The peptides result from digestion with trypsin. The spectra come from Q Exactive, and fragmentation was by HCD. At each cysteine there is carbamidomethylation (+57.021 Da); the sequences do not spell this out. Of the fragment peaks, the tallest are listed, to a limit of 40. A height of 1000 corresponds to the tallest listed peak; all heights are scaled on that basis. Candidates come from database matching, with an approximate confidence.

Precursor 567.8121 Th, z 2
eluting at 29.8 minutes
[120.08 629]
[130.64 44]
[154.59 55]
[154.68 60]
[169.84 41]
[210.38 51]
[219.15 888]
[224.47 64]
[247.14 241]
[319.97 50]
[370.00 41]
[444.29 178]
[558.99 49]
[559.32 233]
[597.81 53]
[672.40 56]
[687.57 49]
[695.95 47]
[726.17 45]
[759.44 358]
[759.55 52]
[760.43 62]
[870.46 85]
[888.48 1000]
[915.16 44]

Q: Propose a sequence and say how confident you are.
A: FVESIDVAVR
Confidence in the match: 99%

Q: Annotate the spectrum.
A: 444.29 is y4+; 559.32 is y5+; 672.40 is y6+; 759.44 is y7+; 888.48 is y8+; 247.14 is b2+; 870.46 is y8-H2O+; 219.15 is a2+; 120.08 is Imm-F

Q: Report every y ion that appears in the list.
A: y4, y5, y6, y7 and y8.

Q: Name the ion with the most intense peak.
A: The m/z 888.48 peak is y8+, meaning the last 8 residues (ESIDVAVR), charge 1+.

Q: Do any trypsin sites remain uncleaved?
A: None were missed.

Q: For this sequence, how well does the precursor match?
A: m/z (calc) = 567.8113; error = +1.4 ppm.